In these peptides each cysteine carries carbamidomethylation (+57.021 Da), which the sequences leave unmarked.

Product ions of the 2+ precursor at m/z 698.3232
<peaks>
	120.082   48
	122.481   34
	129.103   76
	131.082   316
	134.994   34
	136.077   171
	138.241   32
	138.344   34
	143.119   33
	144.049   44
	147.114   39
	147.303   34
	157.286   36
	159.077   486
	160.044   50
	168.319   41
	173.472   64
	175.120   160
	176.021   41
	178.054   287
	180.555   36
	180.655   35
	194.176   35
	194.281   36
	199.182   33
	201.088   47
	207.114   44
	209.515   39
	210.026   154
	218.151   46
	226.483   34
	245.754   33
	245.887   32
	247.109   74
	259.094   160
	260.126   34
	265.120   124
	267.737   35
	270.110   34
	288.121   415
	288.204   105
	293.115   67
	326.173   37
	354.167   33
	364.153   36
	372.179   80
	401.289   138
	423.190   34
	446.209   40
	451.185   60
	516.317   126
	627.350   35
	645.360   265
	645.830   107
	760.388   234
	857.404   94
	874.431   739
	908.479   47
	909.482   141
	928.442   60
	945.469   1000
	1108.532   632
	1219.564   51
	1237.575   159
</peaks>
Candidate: SAEYANDEDIIR
Probability: 99%
Other possibilities: -
Modified residues: none
Molecular formula: C58H90N16O24
Theoretical neutral mass: 1394.6314 Da
Intensity explained: 72%
Protein: DNA-directed RNA polymerase subunit beta (rpoB, Q1Q128)
Location: 195-206
Neutral mass: 1394.632 Da
Marked peaks:
<peaks>
	120.082   48 none
	122.481   34 none
	129.103   76 none
	131.082   316 a2
	134.994   34 none
	136.077   171 immonium Y
	138.241   32 none
	138.344   34 none
	143.119   33 none
	144.049   44 none
	147.114   39 none
	147.303   34 none
	157.286   36 none
	159.077   486 b2
	160.044   50 none
	168.319   41 none
	173.472   64 none
	175.120   160 y1
	176.021   41 none
	178.054   287 none
	180.555   36 none
	180.655   35 none
	194.176   35 none
	194.281   36 none
	199.182   33 none
	201.088   47 internal AE
	207.114   44 none
	209.515   39 none
	210.026   154 none
	218.151   46 none
	226.483   34 none
	245.754   33 none
	245.887   32 none
	247.109   74 none
	259.094   160 none
	260.126   34 a3
	265.120   124 internal EY-CO
	267.737   35 none
	270.110   34 b3-H2O
	288.121   415 b3
	288.204   105 y2
	293.115   67 internal EY
	326.173   37 none
	354.167   33 none
	364.153   36 internal AEY
	372.179   80 none
	401.289   138 y3
	423.190   34 a4
	446.209   40 none
	451.185   60 b4
	516.317   126 y4
	627.350   35 y5-H2O
	645.360   265 y5
	645.830   107 none
	760.388   234 y6
	857.404   94 y7-NH3
	874.431   739 y7
	908.479   47 none
	909.482   141 none
	928.442   60 y8-NH3
	945.469   1000 y8
	1108.532   632 y9
	1219.564   51 y10-H2O
	1237.575   159 y10
</peaks>

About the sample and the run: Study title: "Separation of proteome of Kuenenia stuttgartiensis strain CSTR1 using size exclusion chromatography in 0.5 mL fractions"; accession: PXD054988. Source organism: Candidatus Kuenenia stuttgartensis. Experimental condition: run type: fraction series; strain: CSTR1; material: cell extract; extract: size exclusion fraction F4 (0.5 mL); fraction: F4. Protease: trypsin. Note that the data were acquired on Orbitrap Fusion with HCD fragmentation.